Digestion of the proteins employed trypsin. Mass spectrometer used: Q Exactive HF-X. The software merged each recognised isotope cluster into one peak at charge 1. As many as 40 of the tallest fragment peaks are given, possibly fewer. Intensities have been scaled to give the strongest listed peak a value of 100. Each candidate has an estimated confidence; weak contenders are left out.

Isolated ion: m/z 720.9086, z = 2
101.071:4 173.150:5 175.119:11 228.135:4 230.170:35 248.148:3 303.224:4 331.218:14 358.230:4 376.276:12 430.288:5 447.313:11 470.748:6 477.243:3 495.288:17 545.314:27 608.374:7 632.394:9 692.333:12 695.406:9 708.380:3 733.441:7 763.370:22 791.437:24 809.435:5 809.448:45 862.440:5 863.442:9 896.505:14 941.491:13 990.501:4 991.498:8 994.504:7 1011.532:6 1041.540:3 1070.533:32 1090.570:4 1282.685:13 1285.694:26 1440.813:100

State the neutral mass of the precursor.
1439.803 Da, the result of (m/z minus 1.00728) times 2.

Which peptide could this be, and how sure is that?
[+229.1629]-TVDYTGQAK[+229.1629]
Confidence: 99%
Lower-ranked matches: none close

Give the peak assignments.
376.28 y1; 447.31 y2; 632.39 y4; 733.44 y5; 896.51 y6; 1011.53 y7; 331.22 b1; 430.29 b2; 545.31 b3; 708.38 b4; 994.50 b7; 303.22 a1; 1440.81 prec; 101.07 Imm-Q; 230.17 intact tag